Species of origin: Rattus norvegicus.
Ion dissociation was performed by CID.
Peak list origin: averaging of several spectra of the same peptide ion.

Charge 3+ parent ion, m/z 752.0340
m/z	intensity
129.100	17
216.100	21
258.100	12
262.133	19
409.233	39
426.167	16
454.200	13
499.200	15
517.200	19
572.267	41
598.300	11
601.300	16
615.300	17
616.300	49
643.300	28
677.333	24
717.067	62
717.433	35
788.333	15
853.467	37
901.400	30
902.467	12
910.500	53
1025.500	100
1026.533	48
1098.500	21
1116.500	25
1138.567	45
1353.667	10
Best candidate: GTTQEVDGLSQIDGPLAYFDK
Estimated probability: 99%
Formula: C99H152N24O36
Share of listed intensity explained: 68%
Ion assignments: 129.100 is y1-H2O | 216.100 is SQ internal | 262.133 is y2 | 426.167 is YFD internal | 499.200 is b5-H2O | 572.267 is y4 | 598.300 is b6-H2O | 616.300 is b6 | 643.300 is y5 | 677.333 is y12²⁺ | 788.333 is b8 | 853.467 is y7 | 901.400 is b9 | 910.500 is y8 | 1025.500 is y9 | 1098.500 is b11-H2O | 1116.500 is b11 | 1138.567 is y10 | 1353.667 is y12